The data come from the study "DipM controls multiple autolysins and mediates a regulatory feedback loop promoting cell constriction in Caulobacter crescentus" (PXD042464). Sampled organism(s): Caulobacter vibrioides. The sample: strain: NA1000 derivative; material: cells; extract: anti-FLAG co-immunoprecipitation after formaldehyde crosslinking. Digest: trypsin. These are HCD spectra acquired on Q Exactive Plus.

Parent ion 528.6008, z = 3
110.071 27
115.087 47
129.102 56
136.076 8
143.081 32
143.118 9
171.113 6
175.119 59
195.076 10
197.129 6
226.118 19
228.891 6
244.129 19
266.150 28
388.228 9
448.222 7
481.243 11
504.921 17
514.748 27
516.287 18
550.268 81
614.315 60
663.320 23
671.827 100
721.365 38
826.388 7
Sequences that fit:
- AAVDKAGQYAYRDR: 90%
Modifications: none; Formula: C68H106N22O22; Calculated monoisotopic mass: 1582.7852 Da; Explained intensity: 75%; Bonds covered: 7 of 13; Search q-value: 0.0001; From protein: Large ribosomal subunit protein bL20 (rplT, B8H308); Position in protein: 37-50; Protein's organism: Caulobacter vibrioides; Observed mass: 1582.781 Da
Peak labels:
110.071 27 none
115.087 47 a(2)
129.102 56 none
136.076 8 imm(Y)
143.081 32 b(2)
143.118 9 int. AV-CO
171.113 6 int. AV
175.119 59 y(1)
195.076 10 none
197.129 6 none
226.118 19 none
228.891 6 none
244.129 19 int. DK
266.150 28 none
388.228 9 none
448.222 7 y(11)(3+)
481.243 11 y(12)(3+)
504.921 17 y(13)(3+)
514.748 27 y(8)(2+)
516.287 18 none
550.268 81 y(9)(2+)
614.315 60 y(10)(2+)
663.320 23 y(5)-NH3
671.827 100 y(11)(2+)
721.365 38 y(12)(2+)
826.388 7 y(6)-NH3